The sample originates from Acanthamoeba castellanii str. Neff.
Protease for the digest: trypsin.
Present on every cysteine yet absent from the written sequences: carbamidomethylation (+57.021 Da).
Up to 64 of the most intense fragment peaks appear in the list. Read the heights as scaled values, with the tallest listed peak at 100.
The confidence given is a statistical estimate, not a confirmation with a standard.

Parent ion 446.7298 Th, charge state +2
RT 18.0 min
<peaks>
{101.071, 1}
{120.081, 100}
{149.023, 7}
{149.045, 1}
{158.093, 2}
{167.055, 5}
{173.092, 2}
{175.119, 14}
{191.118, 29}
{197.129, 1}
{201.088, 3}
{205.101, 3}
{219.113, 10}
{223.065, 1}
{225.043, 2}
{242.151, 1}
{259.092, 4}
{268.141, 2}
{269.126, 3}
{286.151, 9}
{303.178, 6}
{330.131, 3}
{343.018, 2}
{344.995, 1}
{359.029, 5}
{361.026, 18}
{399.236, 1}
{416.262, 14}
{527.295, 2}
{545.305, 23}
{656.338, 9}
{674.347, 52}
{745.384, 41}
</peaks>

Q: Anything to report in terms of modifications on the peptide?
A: Nope.

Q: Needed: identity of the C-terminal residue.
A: That is arginine (R).

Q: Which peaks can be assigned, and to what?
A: 175.119 is y1 +R, 303.178 is y2 +Q, 416.262 is y3 +I, 545.305 is y4 +E, 674.347 is y5 +E, 745.384 is y6 +A, 219.113 is b2 +FA, 158.093 is y1-NH3, 286.151 is y2-NH3, 399.236 is y3-NH3, 527.295 is y4-H2O, 656.338 is y5-H2O, 191.118 is a2, 173.092 is int. AE-CO, 201.088 is int. AE, 242.151 is int. IQ, 259.092 is int. EE, 330.131 is int. AEE, 101.071 is imm. Q, 120.081 is imm. F

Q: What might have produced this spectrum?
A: FAEEIQR
Confidence: 0.99

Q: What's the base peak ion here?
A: m/z 120.081 = imm. F; the immonium ion of phenylalanine.

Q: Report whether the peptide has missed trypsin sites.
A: Count: 0.